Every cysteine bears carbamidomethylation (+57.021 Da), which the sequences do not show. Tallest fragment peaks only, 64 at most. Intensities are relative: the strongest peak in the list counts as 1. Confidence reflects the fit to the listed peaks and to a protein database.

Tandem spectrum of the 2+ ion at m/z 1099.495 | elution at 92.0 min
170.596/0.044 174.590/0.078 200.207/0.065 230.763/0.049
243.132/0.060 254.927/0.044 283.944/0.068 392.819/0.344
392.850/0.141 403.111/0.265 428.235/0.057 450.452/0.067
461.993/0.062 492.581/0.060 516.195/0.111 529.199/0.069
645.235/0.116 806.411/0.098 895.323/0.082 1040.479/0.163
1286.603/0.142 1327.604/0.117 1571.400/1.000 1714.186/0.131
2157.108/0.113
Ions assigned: b3 (403.111), b4 (516.195), b5 (645.235), y9 (1040.479), y12 (1327.604)
Peptide call: (-17.03)-QCMLEILDTAGTEQFTAMR
Confidence in the match: strong
Matched intensity: 22% | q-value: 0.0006

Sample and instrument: Taxonomy: Schistosoma mansoni. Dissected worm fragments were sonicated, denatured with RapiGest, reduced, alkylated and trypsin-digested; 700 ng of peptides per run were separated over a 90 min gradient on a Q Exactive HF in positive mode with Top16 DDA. The sample: material: esophageal fragment of adult worm; time: adult, 45 days after mouse infection. Protease used: trypsin. For these measurements the instrument was Q Exactive HF.